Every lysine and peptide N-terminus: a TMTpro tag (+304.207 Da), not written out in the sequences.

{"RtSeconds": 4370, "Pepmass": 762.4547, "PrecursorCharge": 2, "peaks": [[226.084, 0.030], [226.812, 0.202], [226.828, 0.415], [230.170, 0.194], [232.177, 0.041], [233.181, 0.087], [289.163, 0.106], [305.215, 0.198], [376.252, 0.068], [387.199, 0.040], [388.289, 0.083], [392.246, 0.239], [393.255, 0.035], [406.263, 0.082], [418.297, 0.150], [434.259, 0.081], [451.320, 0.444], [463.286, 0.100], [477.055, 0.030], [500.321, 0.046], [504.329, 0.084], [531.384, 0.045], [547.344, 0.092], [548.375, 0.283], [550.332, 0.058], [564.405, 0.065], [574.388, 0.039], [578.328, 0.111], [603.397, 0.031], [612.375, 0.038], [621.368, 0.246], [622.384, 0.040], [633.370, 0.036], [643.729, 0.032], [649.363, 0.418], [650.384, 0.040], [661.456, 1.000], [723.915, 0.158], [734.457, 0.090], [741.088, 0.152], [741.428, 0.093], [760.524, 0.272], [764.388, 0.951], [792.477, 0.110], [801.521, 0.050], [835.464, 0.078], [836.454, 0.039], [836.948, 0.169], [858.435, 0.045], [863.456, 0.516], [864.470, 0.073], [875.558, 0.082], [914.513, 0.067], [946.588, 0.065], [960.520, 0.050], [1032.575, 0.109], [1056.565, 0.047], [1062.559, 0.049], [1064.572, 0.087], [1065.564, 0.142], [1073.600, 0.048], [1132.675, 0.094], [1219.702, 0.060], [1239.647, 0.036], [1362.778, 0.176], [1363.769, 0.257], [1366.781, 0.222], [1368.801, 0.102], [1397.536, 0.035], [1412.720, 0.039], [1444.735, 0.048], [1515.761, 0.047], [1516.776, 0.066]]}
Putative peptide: SWADVPLK (99%)
Modifications: only the fixed ones | Calculated monoisotopic mass: 1522.9005 Da | Error: -3.7 ppm | Bonds covered: 7 of 7 | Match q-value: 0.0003 | Protein match: Methylmalonate-semialdehyde dehydrogenase (mmsA, Q6MMT9) | Location: 63-70 | Organism: Bdellovibrio bacteriovorus | Measured neutral mass: 1522.895 Da | Order not fixed by the main ion series: none
Peaks accounted for: y1 451.320; y2 564.405; y3 661.456; y4 760.524; y5 875.558; y6 946.588; y7 1132.675; b1 392.246; b2 578.328; b3 649.363; b4 764.388; b5 863.456; b6 960.520; b7 1073.600; a2 550.332; a3 621.368; a5 835.464; intact tag 305.215

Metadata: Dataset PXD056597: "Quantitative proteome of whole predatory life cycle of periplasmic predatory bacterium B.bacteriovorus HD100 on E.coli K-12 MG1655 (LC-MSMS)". The sample was sourced from Bdellovibrio bacteriovorus HD100. Experimental condition: strain: HD100 and K-12 MG1655; material: cell pellet; genotype: wild type; medium: Ca/HEPES buffer. Enzyme: trypsin. Spectrometer: Orbitrap Fusion Lumos.